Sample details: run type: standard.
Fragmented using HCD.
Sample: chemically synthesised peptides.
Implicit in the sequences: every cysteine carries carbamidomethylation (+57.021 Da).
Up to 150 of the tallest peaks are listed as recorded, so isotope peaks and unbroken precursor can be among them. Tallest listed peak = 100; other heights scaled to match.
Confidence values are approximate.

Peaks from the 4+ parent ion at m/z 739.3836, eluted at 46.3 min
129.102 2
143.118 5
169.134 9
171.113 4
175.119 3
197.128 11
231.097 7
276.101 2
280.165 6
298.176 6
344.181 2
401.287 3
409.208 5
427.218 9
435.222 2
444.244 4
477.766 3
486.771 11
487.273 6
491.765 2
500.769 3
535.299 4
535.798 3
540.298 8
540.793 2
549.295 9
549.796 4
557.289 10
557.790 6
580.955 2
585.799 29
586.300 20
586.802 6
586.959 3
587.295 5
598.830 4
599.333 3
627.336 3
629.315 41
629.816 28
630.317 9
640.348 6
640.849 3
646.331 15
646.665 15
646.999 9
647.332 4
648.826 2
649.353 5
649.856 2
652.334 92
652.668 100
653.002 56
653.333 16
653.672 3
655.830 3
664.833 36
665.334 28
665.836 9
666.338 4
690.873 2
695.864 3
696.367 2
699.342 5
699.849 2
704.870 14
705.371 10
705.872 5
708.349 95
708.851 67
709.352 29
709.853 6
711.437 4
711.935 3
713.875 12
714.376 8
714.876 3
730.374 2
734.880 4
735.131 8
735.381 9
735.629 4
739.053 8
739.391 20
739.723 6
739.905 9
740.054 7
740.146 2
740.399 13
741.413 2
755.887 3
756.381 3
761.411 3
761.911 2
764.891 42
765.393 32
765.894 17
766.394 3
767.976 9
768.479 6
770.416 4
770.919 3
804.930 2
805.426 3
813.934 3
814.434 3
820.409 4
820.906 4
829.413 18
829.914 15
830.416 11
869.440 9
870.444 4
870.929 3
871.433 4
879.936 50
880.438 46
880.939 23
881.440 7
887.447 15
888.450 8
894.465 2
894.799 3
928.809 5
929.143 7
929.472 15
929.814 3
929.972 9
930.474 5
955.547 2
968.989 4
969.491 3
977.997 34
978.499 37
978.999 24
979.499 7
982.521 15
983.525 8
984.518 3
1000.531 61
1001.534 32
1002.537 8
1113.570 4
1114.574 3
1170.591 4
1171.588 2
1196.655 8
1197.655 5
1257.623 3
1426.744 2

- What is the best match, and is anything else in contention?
  1. GLGSELKDSIPVTELSASGPFESHDLLR - 99%

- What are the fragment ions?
  652.668: y18³⁺+i
708.349: y13²⁺
652.334: y18³⁺
708.851: y13²⁺+i
1000.531: b10
653.002: y18³⁺+2i
879.936: y16²⁺
880.438: y16²⁺+i
764.891: y14²⁺
629.315: y11²⁺
978.499: y18²⁺+i
664.833: y12²⁺
977.997: y18²⁺
765.393: y14²⁺+i
1001.534: b10+i
585.799: y10²⁺
709.352: y13²⁺+2i
665.334: y12²⁺+i
629.816: y11²⁺+i
978.999: y18²⁺+2i
880.939: y16²⁺+2i
586.300: y10²⁺+i
829.413: y15²⁺
765.894: y14²⁺+2i
653.333: y18³⁺+3i
887.447: b9
829.914: y15²⁺+i
982.521: b10-H2O
929.472: y17²⁺
704.870: b14-H2O²⁺
713.875: b14²⁺
197.128: int PV
830.416: y15²⁺+2i
705.371: b14-H2O²⁺+i
557.289: b6
869.440: y7
169.134: int PV-CO
549.295: b11²⁺
665.836: y12²⁺+2i
929.972: y17²⁺+i
630.317: y11²⁺+2i
735.381: precursor-NH3⁴⁺+i
427.218: int PVTE
1196.655: b12
1002.537: b10+2i
735.131: precursor-NH3⁴⁺
983.525: b10-H2O+i
888.450: b9+i
714.376: b14²⁺+i
881.440: y16²⁺+3i
929.143: y26³⁺+i
979.499: y18²⁺+3i
231.097: int TE
640.348: b13-H2O²⁺
280.165: int SIP-H2O
586.802: y10²⁺+2i
709.853: y13²⁺+3i
298.176: int SIP
930.474: y17²⁺+2i
143.118: a2
1197.655: b12+i
699.342: y13-H2O²⁺
587.295: y16³⁺+i
649.353: b13²⁺
705.872: b14-H2O²⁺+2i
928.809: y26³⁺
770.416: b15²⁺
735.629: precursor-NH3⁴⁺+2i
968.989: y18-H2O²⁺
734.880: precursor-H2O⁴⁺
1113.570: y9
870.444: y7+i
549.796: b11²⁺+i
871.433: y16-H2O²⁺+i
1170.591: y10
444.244: int LKDS
598.830: b12²⁺
820.906: y15-H2O²⁺+i
666.338: y12²⁺+3i
171.113: b2
820.409: y15-H2O²⁺
969.491: y18-H2O²⁺+i
770.919: b15²⁺+i
1257.623: y11
586.959: y16³⁺
766.394: y14²⁺+3i
599.333: b12²⁺+i
640.849: b13-H2O²⁺+i
755.887: y14-H2O²⁺
175.119: y1
714.876: b14²⁺+2i
627.336: int PVTELS
761.411: b15-H2O²⁺
805.426: b16-NH3²⁺
500.769: b10²⁺
655.830: y12-H2O²⁺
814.434: b16²⁺+i
401.287: y3
870.929: y16-H2O²⁺
1114.574: y9+i
813.934: b16²⁺
491.765: b10-H2O²⁺
761.911: b15-H2O²⁺+i
344.181: int TEL
1171.588: y10+i
649.856: b13²⁺+i
1426.744: b14
804.930: b16-H2O²⁺
699.849: y13-H2O²⁺+i

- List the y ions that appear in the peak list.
  y1, y3, y7, y9, y10, y11, y12, y13, y14, y15, y16, y17, y18 and y26.

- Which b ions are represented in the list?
  b2, b6, b9, b10, b11, b12, b13, b14, b15 and b16.